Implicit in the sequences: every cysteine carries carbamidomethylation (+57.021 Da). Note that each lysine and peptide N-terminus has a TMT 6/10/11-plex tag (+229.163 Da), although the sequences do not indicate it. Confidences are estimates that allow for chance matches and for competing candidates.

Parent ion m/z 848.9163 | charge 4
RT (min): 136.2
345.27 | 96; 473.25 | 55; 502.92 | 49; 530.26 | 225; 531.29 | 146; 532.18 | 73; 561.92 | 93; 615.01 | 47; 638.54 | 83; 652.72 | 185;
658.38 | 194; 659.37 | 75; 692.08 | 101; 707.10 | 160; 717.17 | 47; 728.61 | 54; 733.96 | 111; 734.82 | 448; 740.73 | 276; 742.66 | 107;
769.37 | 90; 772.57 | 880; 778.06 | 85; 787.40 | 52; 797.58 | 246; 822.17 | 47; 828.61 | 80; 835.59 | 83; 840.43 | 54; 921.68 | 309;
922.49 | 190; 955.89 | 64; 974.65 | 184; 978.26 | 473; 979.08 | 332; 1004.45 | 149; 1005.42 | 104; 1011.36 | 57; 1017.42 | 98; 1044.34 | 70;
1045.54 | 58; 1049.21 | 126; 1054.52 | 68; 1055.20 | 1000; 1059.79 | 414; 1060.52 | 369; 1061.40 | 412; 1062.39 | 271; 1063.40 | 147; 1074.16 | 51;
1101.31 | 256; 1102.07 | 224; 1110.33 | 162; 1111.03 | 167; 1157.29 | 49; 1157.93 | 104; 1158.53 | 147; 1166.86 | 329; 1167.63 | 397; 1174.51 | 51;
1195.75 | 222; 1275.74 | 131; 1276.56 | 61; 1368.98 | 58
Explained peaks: 345.27 = y_3, 473.25 = y_4, 530.26 = y_5, 787.40 = y_7, 1004.45 = y_9, 502.92 = y_9^2, 1061.40 = y_10, 1174.51 = y_11, 1275.74 = y_12, 638.54 = y_12^2, 955.89 = y_18^2, 561.92 = b_9^2, 692.08 = b_11^2, 742.66 = b_12^2, 778.06 = b_13^2, 835.59 = b_14^2, 921.68 = b_16^2, 978.26 = b_17^2, 1059.79 = b_18^2, 1110.33 = b_19^2, 1166.86 = b_20^2, 769.37 = y_7-18, 1044.34 = y_10-17, 1101.31 = b_19-18^2, 658.38 = y_6 or b_5, 1005.42 = y_9 M+1, 1045.54 = y_10-17 M+1, 1062.39 = y_10 M+1, 1276.56 = y_12 M+1
Best hit: VASGNDHLVM(ox)LTADGDLYTLGCGEQGQLGR
Confidence: 0.99
Lower-ranked matches: nothing close
Formula: C139[13C]4H231N40[15N]O50S2
Calculated mass: 3391.6339 Da
Precursor error: +0.6 ppm
Matched intensity: 40%
Cleavages seen: 15 of 29
From protein: Regulator of chromosome condensation (RCC1, P18754)
Species: Homo sapiens
Measured neutral mass: 3391.636 Da
Order not fixed by the main ion series: V1-V9, M10-L11, G15-D16, C22-G23, E24-Q25, L28-R30

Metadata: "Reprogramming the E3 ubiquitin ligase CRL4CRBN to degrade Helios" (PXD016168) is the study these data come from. Sample species: Homo sapiens. Recorded for this sample: run type: fraction series; strain: Jurkat; material: cells; health: T-cell acute lymphoblastic leukemia cell line; time: 4 hours; tmt channels: vehicle (DMSO) x3, ALV1 1 µM, ALV2 1 µM; fraction: 6. Peptides were generated by digestion with trypsin. Instrument: Orbitrap Fusion Lumos; fragmentation: CID. Expect fragment mass errors of up to 0.5 m/z.